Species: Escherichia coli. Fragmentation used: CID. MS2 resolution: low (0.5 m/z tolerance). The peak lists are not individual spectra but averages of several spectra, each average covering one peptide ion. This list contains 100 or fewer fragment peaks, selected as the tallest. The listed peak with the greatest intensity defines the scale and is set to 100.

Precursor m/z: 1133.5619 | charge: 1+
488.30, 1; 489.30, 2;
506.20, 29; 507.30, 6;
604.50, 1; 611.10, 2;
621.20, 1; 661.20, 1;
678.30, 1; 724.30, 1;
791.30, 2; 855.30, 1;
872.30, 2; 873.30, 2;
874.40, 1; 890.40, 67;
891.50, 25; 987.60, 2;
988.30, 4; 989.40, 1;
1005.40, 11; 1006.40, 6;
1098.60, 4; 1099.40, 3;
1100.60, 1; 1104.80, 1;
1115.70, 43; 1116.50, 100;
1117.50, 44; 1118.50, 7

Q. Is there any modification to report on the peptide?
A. None to report.

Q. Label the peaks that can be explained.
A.
y4	506.20
y8	890.40
y9	1005.40
p-NH3	1116.50
y4 isotope	507.30
y8 isotope	891.50
y9 isotope	1006.40

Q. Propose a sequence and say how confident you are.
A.
1. QDVLGDLMSR, 99%

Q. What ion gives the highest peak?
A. m/z 1116.50 represents p-NH3, namely the whole peptide after loss of ammonia.